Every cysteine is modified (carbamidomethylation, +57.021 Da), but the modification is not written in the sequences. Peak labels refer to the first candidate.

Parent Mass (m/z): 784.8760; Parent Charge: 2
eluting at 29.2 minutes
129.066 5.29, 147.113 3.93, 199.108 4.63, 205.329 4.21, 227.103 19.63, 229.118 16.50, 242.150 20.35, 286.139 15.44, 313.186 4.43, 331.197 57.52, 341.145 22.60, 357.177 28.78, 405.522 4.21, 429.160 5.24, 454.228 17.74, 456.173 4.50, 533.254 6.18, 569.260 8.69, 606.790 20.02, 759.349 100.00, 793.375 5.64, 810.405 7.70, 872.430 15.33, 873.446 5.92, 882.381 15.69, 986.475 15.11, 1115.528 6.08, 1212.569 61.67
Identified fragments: y7 759.349, y11 1212.569, y3 331.197, b4 357.177, PEN internal 341.145, b3 242.150, y11^2+ 606.790, PE internal 227.103, b5 454.228, LD internal 229.118, GLD internal 286.139, y8 872.430, y9 986.475, b8 810.405, y5 533.254, y10 1115.528, b8-NH3 793.375, b2 129.066, PESD internal 429.160, PE-CO internal 199.108, DPEN internal 456.173, y3-H2O 313.186, y1 147.113
Match: AGLDPENLPESDPSK
Confidence: 99%
Competing matches: nothing close
Modified residues: none | Chemical formula: C66H105N17O27 | Monoisotopic mass: 1567.7366 Da | Explained intensity: 92% | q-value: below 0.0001 | Protein match: Nitropropane dioxygenase/trans-enoyl-CoA reductase family protein (CCNA_02457, A0A0H3CC55) | Location: 253-267 | Protein's organism: Caulobacter vibrioides | Neutral mass: 1567.737 Da | Residues the ladder does not order: A1-G2, P9-E10, S11-D12, P13-S14

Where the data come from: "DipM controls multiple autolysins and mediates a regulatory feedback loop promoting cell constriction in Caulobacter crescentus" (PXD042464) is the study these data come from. Sample organism: Caulobacter vibrioides. Experimental condition: strain: NA1000 derivative; material: cells; extract: anti-FLAG co-immunoprecipitation after formaldehyde crosslinking. The proteins had been digested by trypsin. These are HCD spectra acquired on Q Exactive Plus.